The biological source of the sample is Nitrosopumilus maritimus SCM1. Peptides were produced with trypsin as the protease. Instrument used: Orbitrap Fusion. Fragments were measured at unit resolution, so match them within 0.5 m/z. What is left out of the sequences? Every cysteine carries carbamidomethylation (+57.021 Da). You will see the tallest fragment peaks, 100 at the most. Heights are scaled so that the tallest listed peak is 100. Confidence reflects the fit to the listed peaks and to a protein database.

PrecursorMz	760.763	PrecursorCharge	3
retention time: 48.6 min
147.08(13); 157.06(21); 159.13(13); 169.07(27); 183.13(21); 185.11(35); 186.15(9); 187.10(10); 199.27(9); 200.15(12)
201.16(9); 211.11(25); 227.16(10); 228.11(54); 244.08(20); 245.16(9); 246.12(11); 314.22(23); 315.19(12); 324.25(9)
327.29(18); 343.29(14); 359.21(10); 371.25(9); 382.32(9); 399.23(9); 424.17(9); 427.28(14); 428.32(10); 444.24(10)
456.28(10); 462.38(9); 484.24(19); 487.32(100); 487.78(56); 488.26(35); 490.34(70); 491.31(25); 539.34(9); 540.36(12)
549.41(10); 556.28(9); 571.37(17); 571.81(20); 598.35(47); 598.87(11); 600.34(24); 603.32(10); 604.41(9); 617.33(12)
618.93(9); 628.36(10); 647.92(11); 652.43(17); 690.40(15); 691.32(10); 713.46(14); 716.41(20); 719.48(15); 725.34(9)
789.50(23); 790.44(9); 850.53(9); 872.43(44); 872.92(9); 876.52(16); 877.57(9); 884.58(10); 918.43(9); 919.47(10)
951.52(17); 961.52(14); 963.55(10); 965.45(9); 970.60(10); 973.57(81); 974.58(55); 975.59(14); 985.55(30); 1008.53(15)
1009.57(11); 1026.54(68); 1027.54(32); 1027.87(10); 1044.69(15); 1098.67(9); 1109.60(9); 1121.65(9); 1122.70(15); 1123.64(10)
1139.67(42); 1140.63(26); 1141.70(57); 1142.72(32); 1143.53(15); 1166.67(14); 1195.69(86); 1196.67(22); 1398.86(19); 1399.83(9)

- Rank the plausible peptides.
  LAEILKNEDIPAPSWIPFVK, probability 99%

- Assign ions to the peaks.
  487.32 [y8(2+)], 973.57 [y8], 490.34 [y4], 1026.54 [b9], 1141.70 [y10], 974.58 [y8+i], 228.11 [y2-18], 1139.67 [b10], 185.11 [b2], 1142.72 [y10+i], 1027.54 [b9+i], 1140.63 [b10+i], 491.31 [y4+i], 789.50 [y6], 314.22 [b3], 571.81 [y10(2+)], 876.52 [y7], 1008.53 [b9-18], 1044.69 [y9], 427.28 [b4], 147.08 [y1], 159.13 [immonium W], 540.36 [b5], 246.12 [y2], 456.28 [b8(2+)], 603.32 [y5], 628.36 [y11(2+)], 790.44 [y6+i], 877.57 [y7+i], 1121.65 [b10-18]

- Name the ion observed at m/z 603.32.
  Assignment for m/z 603.32: y5, i.e. the last 5 residues (IPFVK), charge 1+.

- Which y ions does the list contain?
  y1, y2, y4, y5, y6, y7, y8, y9, y10 and y11.

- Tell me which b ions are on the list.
  b2, b3, b4, b5, b8, b9 and b10.